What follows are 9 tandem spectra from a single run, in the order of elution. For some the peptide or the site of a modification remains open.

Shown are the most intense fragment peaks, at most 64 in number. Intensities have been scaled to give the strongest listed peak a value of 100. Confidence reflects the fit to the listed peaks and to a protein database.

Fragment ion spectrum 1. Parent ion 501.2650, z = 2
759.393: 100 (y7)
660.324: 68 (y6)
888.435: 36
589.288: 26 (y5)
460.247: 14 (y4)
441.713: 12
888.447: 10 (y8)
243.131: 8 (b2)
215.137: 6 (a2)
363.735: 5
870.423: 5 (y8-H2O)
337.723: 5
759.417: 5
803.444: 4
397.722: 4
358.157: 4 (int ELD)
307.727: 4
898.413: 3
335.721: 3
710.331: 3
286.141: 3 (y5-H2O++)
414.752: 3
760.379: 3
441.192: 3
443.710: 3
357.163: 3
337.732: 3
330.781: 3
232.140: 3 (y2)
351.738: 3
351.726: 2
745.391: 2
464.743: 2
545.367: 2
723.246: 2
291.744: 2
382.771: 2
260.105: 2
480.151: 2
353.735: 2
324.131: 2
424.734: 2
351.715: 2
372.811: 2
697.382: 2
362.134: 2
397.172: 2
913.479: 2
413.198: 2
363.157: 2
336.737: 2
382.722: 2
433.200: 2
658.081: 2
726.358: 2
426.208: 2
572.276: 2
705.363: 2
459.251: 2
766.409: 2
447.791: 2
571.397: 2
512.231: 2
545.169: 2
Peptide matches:
- IEVAELDGR, probability 99%
From protein: Low-density lipoprotein receptor-related protein 2 (LRP2, F1N6H1)
Protein positions: 4163-4171
Organism: Bos taurus
Order not shown by the fragments: L6-D7, G8-R9

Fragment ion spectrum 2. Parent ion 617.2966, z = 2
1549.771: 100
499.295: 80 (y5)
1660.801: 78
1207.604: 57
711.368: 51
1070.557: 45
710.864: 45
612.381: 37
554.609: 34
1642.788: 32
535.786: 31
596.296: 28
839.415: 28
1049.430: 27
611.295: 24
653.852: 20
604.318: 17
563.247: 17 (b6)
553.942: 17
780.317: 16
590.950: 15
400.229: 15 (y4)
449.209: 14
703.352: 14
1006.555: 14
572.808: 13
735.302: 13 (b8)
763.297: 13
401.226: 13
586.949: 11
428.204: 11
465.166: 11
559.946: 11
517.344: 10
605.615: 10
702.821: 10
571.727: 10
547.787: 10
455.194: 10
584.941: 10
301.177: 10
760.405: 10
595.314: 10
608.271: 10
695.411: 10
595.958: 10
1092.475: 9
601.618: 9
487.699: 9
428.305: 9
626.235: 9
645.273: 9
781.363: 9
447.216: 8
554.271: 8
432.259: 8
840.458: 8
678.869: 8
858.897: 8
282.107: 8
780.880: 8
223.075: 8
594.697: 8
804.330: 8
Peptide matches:
- AM[+15.9949]AVSSGDVPGAR, probability 55%
- something else, probability 45%

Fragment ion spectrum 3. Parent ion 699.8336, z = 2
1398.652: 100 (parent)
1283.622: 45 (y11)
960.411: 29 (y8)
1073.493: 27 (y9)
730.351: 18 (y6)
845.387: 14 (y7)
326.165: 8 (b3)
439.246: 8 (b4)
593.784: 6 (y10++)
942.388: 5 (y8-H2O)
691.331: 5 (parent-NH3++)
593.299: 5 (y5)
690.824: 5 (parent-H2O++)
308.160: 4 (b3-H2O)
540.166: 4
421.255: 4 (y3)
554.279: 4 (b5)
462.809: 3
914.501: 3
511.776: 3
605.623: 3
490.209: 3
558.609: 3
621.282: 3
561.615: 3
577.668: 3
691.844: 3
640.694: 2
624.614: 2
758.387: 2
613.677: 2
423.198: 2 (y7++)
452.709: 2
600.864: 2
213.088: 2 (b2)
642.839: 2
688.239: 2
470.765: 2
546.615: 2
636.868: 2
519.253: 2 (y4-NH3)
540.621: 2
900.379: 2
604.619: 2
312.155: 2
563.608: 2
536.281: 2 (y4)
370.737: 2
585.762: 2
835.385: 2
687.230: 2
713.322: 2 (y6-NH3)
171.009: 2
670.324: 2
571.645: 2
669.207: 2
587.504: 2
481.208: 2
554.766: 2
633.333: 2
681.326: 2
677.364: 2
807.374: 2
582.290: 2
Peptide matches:
- DPLLDDHGDFVR, probability 99%
From protein: Unconventional myosin-VI (MYO6, E1BPK6)
Protein positions: 308-319
Organism: Bos taurus
Order not shown by the fragments: F10-R12

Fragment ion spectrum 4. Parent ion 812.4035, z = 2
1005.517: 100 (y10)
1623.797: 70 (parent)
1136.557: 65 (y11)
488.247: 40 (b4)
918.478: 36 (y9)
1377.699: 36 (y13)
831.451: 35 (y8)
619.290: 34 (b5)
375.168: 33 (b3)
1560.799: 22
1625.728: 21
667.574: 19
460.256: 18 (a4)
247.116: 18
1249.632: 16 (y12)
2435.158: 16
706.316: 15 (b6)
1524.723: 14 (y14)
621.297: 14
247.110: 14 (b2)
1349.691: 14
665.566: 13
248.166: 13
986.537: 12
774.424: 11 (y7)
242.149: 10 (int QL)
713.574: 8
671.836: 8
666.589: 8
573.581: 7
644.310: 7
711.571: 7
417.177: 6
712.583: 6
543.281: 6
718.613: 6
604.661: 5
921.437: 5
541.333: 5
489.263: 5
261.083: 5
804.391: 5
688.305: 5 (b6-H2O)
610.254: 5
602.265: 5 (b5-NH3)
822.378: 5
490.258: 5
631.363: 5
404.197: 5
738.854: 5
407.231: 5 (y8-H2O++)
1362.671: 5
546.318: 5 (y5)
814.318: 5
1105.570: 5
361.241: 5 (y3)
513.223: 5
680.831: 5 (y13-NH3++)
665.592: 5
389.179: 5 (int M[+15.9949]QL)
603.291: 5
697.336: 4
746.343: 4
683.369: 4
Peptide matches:
- VM[+15.9949]QLMSSGVENALTK, probability 99%
Order not shown by the fragments: V9-E10, N11-A12, L13-K15

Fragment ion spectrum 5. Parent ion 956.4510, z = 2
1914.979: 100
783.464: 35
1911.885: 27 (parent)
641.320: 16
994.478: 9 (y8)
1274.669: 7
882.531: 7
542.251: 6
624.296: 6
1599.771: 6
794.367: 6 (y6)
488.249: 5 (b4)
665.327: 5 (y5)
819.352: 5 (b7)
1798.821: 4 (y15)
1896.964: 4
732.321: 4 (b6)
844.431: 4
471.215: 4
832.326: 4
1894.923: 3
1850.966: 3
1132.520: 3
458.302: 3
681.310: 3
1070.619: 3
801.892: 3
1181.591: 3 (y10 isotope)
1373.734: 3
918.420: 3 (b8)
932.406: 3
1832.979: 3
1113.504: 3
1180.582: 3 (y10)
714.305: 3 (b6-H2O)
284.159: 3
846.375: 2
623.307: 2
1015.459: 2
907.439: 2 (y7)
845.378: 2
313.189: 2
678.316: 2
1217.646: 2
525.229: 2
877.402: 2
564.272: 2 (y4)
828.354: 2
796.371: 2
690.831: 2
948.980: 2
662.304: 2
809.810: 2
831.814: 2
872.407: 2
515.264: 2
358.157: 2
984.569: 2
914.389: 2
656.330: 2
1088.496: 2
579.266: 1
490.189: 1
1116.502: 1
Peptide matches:
- LC[+57.0215]TLDESVSLETM[+15.9949]IER, probability 90%
From protein: NIF3-like protein 1 (NIF3L1, Q05B89)
Protein positions: 253-268
Organism: Bos taurus
Order not shown by the fragments: C2-L4, D5-E6, M13-R16

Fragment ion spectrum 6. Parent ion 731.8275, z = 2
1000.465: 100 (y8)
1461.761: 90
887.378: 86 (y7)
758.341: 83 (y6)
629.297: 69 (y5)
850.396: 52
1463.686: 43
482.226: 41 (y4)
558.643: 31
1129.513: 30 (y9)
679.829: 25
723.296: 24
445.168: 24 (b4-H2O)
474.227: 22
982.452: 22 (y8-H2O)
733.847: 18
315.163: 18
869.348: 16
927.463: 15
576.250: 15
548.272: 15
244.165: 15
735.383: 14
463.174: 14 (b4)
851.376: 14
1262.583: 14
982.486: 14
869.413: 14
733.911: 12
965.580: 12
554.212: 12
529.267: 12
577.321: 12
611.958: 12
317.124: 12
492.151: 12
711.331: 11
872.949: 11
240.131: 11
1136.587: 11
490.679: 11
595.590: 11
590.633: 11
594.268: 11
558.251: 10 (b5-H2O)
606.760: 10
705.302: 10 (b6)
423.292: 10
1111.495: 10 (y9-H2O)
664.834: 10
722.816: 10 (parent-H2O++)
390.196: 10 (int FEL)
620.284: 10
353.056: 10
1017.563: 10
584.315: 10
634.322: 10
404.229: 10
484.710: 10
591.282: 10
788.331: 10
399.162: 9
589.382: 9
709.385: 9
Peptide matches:
- GEFELEEFYSGR, probability 90%
From protein: peptidylprolyl isomerase (FKBP15, A0AAA9TG77)
Protein positions: 899-910
Organism: Bos taurus
Order not shown by the fragments: G1-F3, Y9-R12

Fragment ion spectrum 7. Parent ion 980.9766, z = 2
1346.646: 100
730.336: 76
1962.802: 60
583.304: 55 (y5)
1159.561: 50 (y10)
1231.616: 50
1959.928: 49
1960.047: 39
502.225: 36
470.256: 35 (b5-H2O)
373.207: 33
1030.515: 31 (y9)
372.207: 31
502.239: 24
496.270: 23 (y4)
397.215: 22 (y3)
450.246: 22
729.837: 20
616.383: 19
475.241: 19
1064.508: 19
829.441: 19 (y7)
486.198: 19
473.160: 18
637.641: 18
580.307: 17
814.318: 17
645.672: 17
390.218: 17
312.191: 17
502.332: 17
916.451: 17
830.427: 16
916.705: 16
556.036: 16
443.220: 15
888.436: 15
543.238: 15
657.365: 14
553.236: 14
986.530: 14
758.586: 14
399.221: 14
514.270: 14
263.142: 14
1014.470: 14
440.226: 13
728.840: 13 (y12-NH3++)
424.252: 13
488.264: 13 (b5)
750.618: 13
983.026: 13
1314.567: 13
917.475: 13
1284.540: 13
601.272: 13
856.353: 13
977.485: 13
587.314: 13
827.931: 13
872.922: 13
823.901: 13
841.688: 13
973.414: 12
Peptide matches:
- SVTTVQWENSFVSVYSK, probability 90%
From protein: Pre-mRNA-processing-splicing factor 8 (PRPF8, A7Z025)
Protein positions: 1164-1180
Organism: Bos taurus
Order not shown by the fragments: S1-V5, Q6-W7, N9-S10, F11-V12, Y15-K17

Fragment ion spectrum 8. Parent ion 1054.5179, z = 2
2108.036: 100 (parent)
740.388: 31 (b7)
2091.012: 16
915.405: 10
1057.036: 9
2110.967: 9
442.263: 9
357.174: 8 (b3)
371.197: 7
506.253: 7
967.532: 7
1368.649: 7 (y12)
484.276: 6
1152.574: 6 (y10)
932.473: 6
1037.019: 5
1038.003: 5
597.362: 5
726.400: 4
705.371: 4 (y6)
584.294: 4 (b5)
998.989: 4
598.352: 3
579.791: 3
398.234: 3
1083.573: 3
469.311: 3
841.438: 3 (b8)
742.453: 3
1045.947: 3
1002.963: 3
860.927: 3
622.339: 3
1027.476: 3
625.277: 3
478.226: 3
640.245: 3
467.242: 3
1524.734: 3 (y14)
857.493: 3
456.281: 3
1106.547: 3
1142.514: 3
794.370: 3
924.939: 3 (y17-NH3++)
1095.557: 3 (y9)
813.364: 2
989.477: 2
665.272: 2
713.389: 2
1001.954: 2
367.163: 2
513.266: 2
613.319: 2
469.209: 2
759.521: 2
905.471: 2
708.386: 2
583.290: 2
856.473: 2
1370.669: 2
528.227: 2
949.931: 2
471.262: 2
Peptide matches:
- LENINGVTDGYLNSLC[+57.0215]AVR, probability 90%
From protein: Desmoplakin (DSP, E1BKT9)
Protein positions: 763-781
Organism: Bos taurus
Order not shown by the fragments: L1-N3, I4-N5, G6-V7, Y11-N13, S14-R19

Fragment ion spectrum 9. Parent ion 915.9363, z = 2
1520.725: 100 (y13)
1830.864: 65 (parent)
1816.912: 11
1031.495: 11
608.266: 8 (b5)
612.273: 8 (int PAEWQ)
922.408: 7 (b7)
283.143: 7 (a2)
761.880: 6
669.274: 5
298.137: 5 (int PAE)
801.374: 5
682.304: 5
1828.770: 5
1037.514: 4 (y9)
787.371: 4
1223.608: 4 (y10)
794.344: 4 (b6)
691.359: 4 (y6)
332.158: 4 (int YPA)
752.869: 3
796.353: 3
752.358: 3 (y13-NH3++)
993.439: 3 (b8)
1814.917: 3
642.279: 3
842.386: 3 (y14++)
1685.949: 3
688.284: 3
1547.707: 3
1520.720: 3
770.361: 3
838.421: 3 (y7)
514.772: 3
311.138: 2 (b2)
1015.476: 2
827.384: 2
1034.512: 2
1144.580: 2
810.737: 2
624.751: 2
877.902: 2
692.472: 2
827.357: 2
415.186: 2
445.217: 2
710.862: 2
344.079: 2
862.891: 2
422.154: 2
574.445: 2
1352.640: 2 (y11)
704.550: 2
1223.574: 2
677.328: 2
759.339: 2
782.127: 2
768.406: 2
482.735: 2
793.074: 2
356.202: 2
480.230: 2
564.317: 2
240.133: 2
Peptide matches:
- FYPAEWQAFTDSLQK, probability 99%
From protein: Nucleolar protein 16 (NOP16, Q5E996)
Protein positions: 158-172
Organism: Bos taurus
Order not shown by the fragments: P3-A4, T10-K15

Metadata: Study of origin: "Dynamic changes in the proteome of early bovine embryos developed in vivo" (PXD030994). organism=Bos taurus. Embryo pools lysed, reduced, alkylated and Trypsin/LysC digested with PreOmics iST kit; one embryo-equivalent (~300 ng) on Aurora C18 nanoLC column, 120 min gradient, timsTOF Pro DDA-PASEF; spectral counting quantification. The sample: strain: Holstein (donor dams); material: pooled embryos; setting: developed in vivo; time: blastocyst. The proteins underwent trypsin digestion. Acquisition was done on timsTOF Pro.